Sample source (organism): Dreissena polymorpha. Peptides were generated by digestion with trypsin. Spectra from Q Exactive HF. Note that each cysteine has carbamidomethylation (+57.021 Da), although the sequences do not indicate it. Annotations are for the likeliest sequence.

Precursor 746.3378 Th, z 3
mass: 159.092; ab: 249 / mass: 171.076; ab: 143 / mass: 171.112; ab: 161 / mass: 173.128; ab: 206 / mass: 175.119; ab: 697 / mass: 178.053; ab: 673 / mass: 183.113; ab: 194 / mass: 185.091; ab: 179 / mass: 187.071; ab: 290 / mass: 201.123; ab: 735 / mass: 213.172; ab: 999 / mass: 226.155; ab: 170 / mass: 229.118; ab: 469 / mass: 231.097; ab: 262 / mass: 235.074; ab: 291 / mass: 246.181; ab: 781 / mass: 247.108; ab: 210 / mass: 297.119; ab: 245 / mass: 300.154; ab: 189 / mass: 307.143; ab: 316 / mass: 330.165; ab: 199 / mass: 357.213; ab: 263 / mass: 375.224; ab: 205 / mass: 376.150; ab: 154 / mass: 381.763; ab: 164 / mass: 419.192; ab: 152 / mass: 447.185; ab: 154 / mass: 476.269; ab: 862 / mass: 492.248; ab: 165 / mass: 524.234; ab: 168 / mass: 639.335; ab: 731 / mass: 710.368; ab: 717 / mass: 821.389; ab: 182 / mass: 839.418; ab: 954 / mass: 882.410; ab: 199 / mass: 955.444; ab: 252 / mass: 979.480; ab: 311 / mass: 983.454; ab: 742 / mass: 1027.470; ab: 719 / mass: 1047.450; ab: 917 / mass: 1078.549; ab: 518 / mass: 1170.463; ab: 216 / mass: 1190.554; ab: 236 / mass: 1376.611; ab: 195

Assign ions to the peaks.
- y2, 246.181
- y3, 375.224
- y4, 476.269
- y5, 639.335
- y6, 710.368
- y7, 839.418
- y9, 1027.470
- y10, 1190.554
- y12, 1376.611
- b2, 235.074
- b10, 1047.450
- b10^2, 524.234
- y3-18, 357.213
- y7-18, 821.389
- b2-64, 171.076
- b10-64, 983.454
- internal LG, 171.112
- internal GE, 187.071
- internal EV-28, 201.123
- internal EV, 229.118
- internal TE, 231.097
- internal ELG, 300.154
- internal TEV, 330.165

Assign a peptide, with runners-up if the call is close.
1) M(ox)SGNGRELGEYGMEAYTEVK [high, 90%]

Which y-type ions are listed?
y2, y3, y4, y5, y6, y7, y9, y10 and y12.

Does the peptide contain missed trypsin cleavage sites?
The missed-cleavage count is 1, with no cut after R6.

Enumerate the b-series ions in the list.
b2 and b10.